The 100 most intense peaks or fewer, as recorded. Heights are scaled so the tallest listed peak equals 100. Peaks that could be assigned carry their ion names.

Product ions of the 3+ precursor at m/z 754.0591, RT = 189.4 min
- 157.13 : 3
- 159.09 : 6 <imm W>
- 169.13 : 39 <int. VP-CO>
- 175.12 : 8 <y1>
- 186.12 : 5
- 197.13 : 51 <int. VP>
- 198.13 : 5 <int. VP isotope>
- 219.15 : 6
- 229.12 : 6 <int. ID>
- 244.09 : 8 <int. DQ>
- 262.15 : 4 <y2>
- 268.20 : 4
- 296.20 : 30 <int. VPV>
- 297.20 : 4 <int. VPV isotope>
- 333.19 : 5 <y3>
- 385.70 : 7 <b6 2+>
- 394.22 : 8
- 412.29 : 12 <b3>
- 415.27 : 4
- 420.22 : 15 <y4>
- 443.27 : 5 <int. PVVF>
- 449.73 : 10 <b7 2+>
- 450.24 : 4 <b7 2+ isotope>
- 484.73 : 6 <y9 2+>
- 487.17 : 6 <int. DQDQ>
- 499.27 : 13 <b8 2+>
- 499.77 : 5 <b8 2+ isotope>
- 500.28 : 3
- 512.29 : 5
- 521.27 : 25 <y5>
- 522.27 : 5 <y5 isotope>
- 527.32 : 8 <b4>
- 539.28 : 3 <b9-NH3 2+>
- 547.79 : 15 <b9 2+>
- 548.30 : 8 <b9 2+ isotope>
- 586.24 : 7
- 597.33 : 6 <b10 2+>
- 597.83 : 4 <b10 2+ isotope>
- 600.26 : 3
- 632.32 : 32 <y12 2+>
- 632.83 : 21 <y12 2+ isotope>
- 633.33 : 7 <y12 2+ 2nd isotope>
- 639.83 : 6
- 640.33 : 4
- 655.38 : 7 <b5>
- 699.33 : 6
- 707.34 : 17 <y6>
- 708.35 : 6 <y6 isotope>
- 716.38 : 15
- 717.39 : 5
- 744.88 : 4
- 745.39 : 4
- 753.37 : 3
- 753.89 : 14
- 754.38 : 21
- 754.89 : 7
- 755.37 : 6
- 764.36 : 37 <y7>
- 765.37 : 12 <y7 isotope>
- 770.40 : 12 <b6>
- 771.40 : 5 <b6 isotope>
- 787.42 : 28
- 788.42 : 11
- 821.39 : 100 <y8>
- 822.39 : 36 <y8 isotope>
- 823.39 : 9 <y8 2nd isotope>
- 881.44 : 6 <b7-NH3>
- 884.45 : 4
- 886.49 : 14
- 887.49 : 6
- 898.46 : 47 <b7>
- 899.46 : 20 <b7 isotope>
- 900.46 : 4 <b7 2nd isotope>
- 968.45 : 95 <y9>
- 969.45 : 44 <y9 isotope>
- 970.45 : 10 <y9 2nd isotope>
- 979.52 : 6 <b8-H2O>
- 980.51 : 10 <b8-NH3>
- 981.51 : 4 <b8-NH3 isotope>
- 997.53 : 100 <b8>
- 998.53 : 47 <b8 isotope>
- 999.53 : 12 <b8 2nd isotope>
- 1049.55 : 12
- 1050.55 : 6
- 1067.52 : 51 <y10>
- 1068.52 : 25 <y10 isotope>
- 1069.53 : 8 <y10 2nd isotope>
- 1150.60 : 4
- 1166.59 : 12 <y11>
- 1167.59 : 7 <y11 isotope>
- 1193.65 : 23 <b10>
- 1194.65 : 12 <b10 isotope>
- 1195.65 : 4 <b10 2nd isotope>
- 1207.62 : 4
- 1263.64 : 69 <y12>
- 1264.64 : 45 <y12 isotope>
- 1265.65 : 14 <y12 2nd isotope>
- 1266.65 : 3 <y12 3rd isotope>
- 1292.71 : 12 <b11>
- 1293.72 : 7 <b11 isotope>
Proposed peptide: K[+57.0215]LIDQDQVPVVFGGWTSASR [toss-up, 45%]; [+57.0215]-KLIDQDQVPVVFGGWTSASR [toss-up, 45%]
The site of the modification is ambiguous.
Precursor neutral mass: 2259.155 Da

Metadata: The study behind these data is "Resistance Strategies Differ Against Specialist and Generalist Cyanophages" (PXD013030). Recorded for this sample: organism: Synechococcus; treatment: cyanophage infection. Enzyme used for proteolysis: trypsin. The measurements used Q Exactive as the mass spectrometer and HCD for fragmentation.